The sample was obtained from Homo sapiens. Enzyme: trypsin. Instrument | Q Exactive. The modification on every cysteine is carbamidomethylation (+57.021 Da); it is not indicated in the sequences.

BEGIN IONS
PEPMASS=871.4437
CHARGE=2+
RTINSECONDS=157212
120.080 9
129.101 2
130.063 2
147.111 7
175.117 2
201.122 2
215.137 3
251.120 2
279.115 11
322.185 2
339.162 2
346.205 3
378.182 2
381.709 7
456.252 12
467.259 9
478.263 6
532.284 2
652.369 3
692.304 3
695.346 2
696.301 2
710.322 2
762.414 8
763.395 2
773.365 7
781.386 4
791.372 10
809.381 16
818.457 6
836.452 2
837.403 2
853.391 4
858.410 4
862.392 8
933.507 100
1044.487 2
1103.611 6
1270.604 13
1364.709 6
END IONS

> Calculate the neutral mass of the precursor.
1740.873 Da, which is the difference m/z − 1.00728 multiplied by 2.

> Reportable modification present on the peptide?
No, there is none to report.

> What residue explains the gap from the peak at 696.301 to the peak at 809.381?
The interval measures 113.080 and matches leucine or isoleucine (L/I), residue mass 113.084.

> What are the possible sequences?
MFVSSSGLPPSPVPSPR
Conf.: confident, 99%

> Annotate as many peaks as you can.
* 120.080 = Imm-F
* 175.117 = y1
* 251.120 = a2
* 279.115 = b2
* 378.182 = b3
* 456.252 = y4
* 467.259 = y9^2+
* 478.263 = PPSPV internal
* 652.369 = y6
* 696.301 = b7
* 781.386 = a8
* 791.372 = b8-H2O
* 809.381 = b8
* 818.457 = y8-H2O
* 836.452 = y8
* 933.507 = y9
* 1103.611 = y11
* 1364.709 = y14